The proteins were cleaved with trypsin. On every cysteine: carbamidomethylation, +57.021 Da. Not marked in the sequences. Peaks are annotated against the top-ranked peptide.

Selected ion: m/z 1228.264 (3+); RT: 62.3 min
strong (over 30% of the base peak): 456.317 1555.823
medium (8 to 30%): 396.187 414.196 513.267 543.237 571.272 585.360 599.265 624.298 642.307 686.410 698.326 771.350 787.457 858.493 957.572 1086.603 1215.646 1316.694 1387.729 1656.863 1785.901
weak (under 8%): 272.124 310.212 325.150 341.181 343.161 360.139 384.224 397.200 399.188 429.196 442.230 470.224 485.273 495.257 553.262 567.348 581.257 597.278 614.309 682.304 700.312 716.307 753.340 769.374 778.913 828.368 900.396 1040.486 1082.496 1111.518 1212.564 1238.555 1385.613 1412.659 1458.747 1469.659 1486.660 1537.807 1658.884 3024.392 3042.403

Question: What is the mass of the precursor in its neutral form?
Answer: The neutral mass is 3681.770 Da, from (m/z − 1.00728) × 3.

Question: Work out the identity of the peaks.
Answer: {"1555.823": "y15", "456.317": "y4", "858.493": "y8", "1316.694": "y12", "642.307": "b7", "787.457": "y7", "513.267": "b6", "414.196": "b5", "1086.603": "y10", "1387.729": "y13", "571.272": "int(PATEAT)", "1656.863": "y16", "686.410": "y6", "957.572": "y9", "585.360": "y5", "1785.901": "y17", "1215.646": "y11", "599.265": "int(PAATEE)", "624.298": "b7-18", "396.187": "b5-18", "470.224": "int(PATEA)", "325.150": "b4-18", "343.161": "b4", "272.124": "b3", "567.348": "y5-18", "1212.564": "b13", "1412.659": "b15", "495.257": "b6-18", "1537.807": "y15-18", "1469.659": "b16", "1111.518": "b12", "1458.747": "y14", "341.181": "int(TPAA)", "399.188": "int(EPAT)", "485.273": "a6", "360.139": "int(TEE)", "310.212": "int(PIV)", "1040.486": "b11", "429.196": "int(PTTE)", "614.309": "a7"}

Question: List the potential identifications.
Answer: EAAAAVEPATEATAEGPTTEETPAATEEVATTEPIVK
Reliability: 0.99

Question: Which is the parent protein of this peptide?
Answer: PH domain-containing protein (SMACR_00211, A0A8S9A1B3), residues 240 to 276.

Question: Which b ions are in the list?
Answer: b3, b4, b5, b6, b7, b11, b12, b13, b15 and b16.

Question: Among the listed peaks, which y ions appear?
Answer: y4, y5, y6, y7, y8, y9, y10, y11, y12, y13, y14, y15, y16 and y17.

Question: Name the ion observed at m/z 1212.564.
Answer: Assignment for m/z 1212.564: b13, i.e. the first 13 residues (EAAAAVEPATEAT), charge 1+.